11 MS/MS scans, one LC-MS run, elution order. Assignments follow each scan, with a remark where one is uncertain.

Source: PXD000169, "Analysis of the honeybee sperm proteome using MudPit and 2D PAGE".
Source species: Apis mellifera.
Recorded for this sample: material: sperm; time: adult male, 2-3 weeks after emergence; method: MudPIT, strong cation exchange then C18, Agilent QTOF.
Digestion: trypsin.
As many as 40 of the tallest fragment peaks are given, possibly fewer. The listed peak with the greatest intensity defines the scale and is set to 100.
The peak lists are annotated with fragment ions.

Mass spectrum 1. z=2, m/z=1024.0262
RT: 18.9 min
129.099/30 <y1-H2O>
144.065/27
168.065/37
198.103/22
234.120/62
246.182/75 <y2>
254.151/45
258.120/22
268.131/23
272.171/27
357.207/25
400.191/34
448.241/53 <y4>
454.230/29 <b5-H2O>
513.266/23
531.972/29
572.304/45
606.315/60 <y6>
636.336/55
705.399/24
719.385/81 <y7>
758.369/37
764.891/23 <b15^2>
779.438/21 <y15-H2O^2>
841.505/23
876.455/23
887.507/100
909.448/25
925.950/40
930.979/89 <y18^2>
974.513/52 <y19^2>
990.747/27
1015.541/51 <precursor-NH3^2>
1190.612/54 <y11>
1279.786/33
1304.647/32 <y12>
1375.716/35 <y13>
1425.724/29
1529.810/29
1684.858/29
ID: VSSPTSLANDIDKISASDVK
Confidence: very strong
Mods: none | Formula: C86H147N23O34 | Calculated monoisotopic mass: 2046.0481 Da | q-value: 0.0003

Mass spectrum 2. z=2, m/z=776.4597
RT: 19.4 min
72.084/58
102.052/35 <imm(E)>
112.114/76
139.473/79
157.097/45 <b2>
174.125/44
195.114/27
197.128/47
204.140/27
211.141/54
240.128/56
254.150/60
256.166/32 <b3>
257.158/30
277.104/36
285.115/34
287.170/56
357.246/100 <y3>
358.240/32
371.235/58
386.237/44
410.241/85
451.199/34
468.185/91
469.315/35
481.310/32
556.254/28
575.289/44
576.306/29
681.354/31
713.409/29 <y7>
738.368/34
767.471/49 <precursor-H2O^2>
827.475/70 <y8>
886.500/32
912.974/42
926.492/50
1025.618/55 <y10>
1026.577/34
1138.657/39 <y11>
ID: GVVGTIVVNGEGIPIK
Confidence: strong
Mods: none | Formula: C70H122N18O21 | Calculated monoisotopic mass: 1550.9032 Da | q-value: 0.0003

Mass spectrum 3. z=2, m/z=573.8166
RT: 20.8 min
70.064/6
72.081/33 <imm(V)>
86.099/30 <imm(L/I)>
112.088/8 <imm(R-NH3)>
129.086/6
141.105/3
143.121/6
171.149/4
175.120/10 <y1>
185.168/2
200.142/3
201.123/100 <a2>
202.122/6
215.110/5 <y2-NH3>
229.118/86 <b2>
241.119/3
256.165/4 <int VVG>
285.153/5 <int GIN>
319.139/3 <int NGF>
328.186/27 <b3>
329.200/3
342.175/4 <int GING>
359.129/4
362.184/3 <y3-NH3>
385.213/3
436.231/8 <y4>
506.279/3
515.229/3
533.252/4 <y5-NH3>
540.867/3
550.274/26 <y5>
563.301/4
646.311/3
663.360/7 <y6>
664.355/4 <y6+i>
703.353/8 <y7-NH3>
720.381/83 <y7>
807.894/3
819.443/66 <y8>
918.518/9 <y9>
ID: DLVVGINGFGR
Confidence: very strong
Mods: none | Formula: C51H83N15O15 | Calculated monoisotopic mass: 1145.6193 Da | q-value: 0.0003

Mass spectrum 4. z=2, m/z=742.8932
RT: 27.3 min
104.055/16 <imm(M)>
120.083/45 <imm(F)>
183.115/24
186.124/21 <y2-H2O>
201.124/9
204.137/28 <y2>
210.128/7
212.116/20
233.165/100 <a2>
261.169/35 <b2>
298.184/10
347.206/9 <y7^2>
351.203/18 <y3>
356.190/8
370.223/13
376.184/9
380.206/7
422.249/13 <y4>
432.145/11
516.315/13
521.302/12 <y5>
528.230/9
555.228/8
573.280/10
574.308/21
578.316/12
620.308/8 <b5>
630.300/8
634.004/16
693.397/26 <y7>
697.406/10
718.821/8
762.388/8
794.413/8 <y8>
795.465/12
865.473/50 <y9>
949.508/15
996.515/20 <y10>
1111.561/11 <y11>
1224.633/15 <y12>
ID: FLLDMATTAVAFGK
Confidence: very strong
Mods: none | Formula: C69H109N15O19S | Calculated monoisotopic mass: 1483.7745 Da | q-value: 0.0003

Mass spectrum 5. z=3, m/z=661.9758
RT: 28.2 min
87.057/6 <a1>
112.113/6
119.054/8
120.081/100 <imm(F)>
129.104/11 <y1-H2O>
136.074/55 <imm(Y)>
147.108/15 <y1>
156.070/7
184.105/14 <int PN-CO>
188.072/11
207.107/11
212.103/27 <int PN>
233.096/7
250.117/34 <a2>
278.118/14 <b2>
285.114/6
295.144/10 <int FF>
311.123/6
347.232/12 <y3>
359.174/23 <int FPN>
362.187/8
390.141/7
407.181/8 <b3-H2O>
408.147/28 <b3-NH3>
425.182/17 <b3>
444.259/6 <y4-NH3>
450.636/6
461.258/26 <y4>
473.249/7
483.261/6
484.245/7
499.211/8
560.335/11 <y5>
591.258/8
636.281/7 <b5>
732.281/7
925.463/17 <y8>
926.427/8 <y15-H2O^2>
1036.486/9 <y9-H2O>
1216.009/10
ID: NYFPNFFEYDSVNSLK
Confidence: very strong
Mods: none | Formula: C94H126N20O28 | Calculated monoisotopic mass: 1982.9050 Da | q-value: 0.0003

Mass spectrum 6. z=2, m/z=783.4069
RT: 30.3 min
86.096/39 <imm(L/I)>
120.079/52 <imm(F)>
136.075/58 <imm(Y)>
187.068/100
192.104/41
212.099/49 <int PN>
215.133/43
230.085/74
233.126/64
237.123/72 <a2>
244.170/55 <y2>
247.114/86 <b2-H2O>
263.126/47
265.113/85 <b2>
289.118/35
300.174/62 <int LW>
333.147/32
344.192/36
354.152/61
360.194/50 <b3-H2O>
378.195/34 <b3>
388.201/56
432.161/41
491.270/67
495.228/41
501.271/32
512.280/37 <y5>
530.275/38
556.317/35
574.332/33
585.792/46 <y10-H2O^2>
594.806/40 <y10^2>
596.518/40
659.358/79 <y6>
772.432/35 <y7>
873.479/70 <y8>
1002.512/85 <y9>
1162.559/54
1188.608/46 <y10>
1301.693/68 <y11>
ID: YTLWETIFGPNPK
Confidence: very strong
Mods: none | Formula: C76H108N16O20 | Calculated monoisotopic mass: 1564.7926 Da | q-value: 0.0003

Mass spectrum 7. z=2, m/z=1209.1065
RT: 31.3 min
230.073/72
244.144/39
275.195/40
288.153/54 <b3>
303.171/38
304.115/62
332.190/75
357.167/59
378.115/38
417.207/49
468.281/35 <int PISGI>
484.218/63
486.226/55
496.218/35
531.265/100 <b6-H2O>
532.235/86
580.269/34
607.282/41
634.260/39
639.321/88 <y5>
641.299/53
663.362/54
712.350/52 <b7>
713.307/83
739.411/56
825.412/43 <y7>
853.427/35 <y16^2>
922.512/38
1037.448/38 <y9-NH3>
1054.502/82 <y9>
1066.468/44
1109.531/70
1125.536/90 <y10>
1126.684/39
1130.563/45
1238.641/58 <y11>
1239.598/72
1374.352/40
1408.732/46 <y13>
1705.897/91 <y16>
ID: SLSGGFYPISGILANDSVMLTM(ox)K
Confidence: weak
Could also be: SLSGGFYPISGILANDSVM(ox)LTMK (weak)

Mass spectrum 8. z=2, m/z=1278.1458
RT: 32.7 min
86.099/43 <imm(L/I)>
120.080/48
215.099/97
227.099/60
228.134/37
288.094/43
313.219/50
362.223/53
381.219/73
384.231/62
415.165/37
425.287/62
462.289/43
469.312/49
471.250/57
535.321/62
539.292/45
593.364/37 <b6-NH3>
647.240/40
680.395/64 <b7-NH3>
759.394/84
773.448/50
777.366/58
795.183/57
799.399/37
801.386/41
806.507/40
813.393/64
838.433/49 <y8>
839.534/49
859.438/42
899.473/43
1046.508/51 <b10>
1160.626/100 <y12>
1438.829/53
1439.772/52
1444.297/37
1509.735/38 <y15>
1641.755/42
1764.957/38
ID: GVIINLSSMMAYDPPAGLVTYGASK
Confidence: weak

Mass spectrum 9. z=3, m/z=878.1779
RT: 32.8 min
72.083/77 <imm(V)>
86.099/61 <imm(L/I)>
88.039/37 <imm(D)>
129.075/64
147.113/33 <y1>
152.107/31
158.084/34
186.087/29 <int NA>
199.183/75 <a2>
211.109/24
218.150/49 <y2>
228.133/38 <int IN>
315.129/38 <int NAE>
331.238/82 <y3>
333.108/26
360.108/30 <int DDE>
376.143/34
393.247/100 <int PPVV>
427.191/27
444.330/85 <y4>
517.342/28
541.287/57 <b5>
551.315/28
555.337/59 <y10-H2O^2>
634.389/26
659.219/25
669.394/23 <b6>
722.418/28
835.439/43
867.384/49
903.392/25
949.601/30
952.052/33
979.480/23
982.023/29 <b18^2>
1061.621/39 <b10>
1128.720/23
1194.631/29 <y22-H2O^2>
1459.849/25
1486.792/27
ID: LINAEKPPVVLTDDETNILLILAK
Confidence: strong
Mods: none | Formula: C120H206N28O37 | Calculated monoisotopic mass: 2631.5099 Da | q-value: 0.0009

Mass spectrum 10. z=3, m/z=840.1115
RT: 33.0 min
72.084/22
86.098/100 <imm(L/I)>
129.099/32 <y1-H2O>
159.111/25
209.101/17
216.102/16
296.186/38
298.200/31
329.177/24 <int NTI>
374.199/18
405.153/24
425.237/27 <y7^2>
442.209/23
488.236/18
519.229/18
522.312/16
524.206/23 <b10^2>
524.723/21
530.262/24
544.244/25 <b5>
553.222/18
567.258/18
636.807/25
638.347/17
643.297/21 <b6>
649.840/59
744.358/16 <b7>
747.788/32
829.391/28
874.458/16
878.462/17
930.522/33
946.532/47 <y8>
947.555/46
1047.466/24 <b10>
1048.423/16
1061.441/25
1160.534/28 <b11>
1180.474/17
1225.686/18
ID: ANDDKVTMGDILSVLPFQNTIVK
Confidence: strong
Mods: none | Formula: C111H184N28O36S | Calculated monoisotopic mass: 2517.3149 Da | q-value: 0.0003

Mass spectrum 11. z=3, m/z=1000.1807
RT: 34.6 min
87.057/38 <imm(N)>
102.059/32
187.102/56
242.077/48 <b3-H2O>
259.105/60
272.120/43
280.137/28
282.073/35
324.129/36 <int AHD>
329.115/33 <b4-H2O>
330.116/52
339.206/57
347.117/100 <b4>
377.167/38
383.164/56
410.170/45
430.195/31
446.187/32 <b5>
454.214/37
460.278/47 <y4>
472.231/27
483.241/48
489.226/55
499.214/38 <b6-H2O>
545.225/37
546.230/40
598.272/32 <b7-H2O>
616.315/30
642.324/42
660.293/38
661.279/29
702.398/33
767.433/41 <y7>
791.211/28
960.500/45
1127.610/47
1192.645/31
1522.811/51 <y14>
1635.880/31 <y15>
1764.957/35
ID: SGDSVAVMINNFGALSQLEQGIVAHDVVK
Confidence: strong
Mods: none | Formula: C130H212N36O43S | Calculated monoisotopic mass: 2997.5230 Da | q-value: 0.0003